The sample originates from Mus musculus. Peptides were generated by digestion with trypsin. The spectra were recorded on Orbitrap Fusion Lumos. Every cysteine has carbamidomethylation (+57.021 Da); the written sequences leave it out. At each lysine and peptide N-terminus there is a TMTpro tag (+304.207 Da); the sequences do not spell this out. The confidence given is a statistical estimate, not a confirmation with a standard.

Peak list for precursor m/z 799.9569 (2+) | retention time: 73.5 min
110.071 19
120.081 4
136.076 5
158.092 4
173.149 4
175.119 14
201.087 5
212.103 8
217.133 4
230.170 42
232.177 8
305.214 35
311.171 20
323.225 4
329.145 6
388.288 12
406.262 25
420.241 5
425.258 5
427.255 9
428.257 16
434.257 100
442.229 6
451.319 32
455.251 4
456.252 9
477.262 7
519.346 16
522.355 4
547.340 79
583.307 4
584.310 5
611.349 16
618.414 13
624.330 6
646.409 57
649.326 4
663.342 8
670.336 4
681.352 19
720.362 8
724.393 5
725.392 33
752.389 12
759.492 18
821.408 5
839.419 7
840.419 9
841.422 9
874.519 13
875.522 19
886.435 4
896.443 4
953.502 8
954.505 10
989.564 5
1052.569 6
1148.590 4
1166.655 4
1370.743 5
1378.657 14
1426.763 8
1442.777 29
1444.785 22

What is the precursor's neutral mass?
1597.899 Da, calculated as (m/z − 1.00728) × 2.

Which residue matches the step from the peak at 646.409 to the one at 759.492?
Observed 113.083, residue mass 113.084, matched to leucine or isoleucine (L/I).

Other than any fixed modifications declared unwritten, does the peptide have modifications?
Negative.

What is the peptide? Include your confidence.
#1 ELVLDNCK - confident, 99%

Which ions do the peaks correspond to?
434.257 b1+ | 547.340 b2+ | 646.409 b3+ | 305.214 tag ion | 725.392 y3+ | 451.319 y1+ | 406.262 a1+ | 759.492 b4+ | 519.346 a2+ | 611.349 y2+ | 618.414 a3+ | 874.519 b5+ | 841.422 y4+ isotope | 840.419 y4+ | 953.502 y5+ | 1052.569 y6+ | 442.229 int. VLDN | 1148.590 b7+

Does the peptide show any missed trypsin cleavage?
No missed cleavages.

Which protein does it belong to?
Acidic leucine-rich nuclear phosphoprotein 32 family member A (Anp32a, O35381), residues 21 to 28 (other genes whose proteins hold it: 1).

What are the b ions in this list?
b1, b2, b3, b4, b5 and b7.

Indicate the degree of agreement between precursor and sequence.
A theoretical m/z of 799.9570 puts the error at -0.1 ppm.